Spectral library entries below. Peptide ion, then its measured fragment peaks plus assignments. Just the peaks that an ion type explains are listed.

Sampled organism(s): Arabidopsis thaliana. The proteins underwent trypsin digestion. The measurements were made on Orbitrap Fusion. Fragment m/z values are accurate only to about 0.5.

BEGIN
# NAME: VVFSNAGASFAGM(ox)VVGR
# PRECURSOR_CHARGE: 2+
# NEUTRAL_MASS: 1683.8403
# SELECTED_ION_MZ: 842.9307
# mass, RelativeIntensity, label
171.3, 352, a2+
175.3, 181, y1+
199.3, 569, b2+
232.2, 396, y2+
331.4, 232, y3+
430.5, 169, y4+
618.5, 216, b6+
634.5, 298, y6+
705.6, 310, y7+
746.5, 278, b8+
939.6, 622, y9+
940.6, 270, y9+ 13C
1010.6, 252, y10+
1067.6, 999, y11+
1068.6, 510, y11+ 13C
1138.7, 419, y12+
1139.6, 258, y12+ 13C
1252.7, 236, y13+
1339.7, 254, y14+
1340.8, 201, y14+ 13C
END
Confidence in the match: almost certain

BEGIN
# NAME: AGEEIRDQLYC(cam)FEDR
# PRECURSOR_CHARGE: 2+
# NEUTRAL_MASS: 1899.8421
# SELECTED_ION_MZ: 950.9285
# mass, RelativeIntensity, label
136.2, 108, imm(Y)
175.2, 999, y1+
290.3, 467, y2+
566.4, 119, y4+
758.0, 565, y11++
771.6, 403, b7+
772.6, 239, b7+ 13C
822.7, 294, y12++
889.5, 177, y6+
899.5, 140, b8+
1002.6, 128, y7+
1012.5, 156, b9+
1130.6, 400, y8+
1131.6, 239, y8+ 13C
1175.6, 187, b10+
1245.6, 159, y9+
1246.6, 129, y9+ 13C
1611.8, 167, b13+
1612.8, 175, b13+ 13C
1726.8, 288, b14+
1727.8, 254, b14+ 13C
END
Confidence in the match: almost certain

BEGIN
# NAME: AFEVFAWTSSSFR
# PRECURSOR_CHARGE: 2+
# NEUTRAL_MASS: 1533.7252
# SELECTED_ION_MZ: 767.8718
# mass, RelativeIntensity, label
120.2, 326, imm(F)
191.2, 363, a2+
201.3, 290, b2-H2O+
219.2, 554, b2+
348.2, 588, b3+
447.3, 292, b4+
665.4, 242, b6+
684.5, 466, y6+
758.6, 286, prec-H2O++
870.5, 693, y7+
871.6, 262, y7+ 13C
941.5, 800, y8+
942.6, 427, y8+ 13C
1088.6, 999, y9+
1089.6, 597, y9+ 13C
1187.7, 285, y10+
END
Confidence in the match: almost certain